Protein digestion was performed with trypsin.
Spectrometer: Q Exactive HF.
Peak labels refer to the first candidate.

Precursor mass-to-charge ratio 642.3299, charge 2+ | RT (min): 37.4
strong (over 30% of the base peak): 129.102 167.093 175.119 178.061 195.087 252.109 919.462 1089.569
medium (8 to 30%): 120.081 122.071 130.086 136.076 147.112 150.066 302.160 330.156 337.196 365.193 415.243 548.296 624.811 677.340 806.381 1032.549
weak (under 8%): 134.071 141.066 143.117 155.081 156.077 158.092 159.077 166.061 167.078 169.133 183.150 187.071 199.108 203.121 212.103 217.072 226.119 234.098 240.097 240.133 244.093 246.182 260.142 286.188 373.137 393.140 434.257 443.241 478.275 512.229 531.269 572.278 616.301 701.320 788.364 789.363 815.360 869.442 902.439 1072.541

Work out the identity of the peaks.
* 195.087 = b2
* 252.109 = b3
* 1089.569 = y9
* 167.093 = a2
* 175.119 = y1
* 919.462 = y7
* 806.381 = y6
* 677.340 = y5
* 365.193 = b4
* 548.296 = y4
* 337.196 = a4
* 1032.549 = y8
* 234.098 = b3-H2O
* 478.275 = b5
* 1072.541 = y9-NH3
* 434.257 = y3
* 158.092 = y1-NH3
* 531.269 = y4-NH3
* 788.364 = y6-H2O
* 286.188 = y2-NH3
* 373.137 = EEN internal
* 244.093 = EN internal
* 260.142 = MK internal
* 902.439 = y7-NH3

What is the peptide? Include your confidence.
GHGLIEENMKR [confident]

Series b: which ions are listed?
b2, b3, b4 and b5.

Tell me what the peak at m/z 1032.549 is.
Peak m/z 1032.549 -> y8: the last 8 residues (LIEENMKR), charge 1+.

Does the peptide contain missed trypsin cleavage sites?
1: after K10.